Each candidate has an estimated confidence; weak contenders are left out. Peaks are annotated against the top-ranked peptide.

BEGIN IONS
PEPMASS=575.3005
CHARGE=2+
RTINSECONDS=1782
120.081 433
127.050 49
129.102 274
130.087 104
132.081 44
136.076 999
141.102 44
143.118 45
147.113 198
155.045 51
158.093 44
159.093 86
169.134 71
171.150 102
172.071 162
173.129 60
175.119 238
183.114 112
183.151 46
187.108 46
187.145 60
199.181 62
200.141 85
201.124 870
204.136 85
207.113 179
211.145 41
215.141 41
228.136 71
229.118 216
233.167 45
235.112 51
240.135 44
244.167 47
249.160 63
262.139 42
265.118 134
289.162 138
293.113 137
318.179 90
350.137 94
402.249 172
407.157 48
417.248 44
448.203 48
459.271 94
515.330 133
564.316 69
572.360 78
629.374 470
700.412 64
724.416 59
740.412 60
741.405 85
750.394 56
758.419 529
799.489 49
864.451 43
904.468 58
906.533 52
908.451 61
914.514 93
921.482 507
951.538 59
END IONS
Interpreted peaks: 175.119 [y1 +R], 289.162 [y2 +N], 402.249 [y3 +I], 515.330 [y4 +L], 629.374 [y5 +N], 758.419 [y6 +E], 921.482 [y7 +Y], 229.118 [b2 +DL], 158.093 [y1-NH3], 740.412 [y6-H2O], 201.124 [a2], 200.141 [NL-CO internal], 228.136 [NL internal], 265.118 [YE-CO internal], 293.113 [YE internal], 407.157 [YEN internal], 136.076 [immonium Y]
Top candidate: DLYENLINR (secure, 99%)
Chemical formula: C50H80N14O17 | Monoisotopic mass: 1148.5826 Da | Precursor error: +3.4 ppm | Explained intensity: 56% | Bonds covered: 7 of 8 | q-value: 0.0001 | Stretches of unproven order: D1-L2

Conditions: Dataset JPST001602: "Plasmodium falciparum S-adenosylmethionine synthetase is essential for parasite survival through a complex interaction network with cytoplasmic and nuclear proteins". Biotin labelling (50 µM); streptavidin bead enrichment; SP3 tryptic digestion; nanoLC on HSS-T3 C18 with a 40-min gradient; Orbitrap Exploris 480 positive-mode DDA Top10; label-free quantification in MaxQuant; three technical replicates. Sample details: organism: Plasmodium falciparum; strain: NF54; extract: streptavidin pull-down of biotinylated proteins; method: nanoLC-MS/MS Orbitrap Exploris 480 DDA positive mode. Digest: trypsin. Fragment ions were generated by HCD.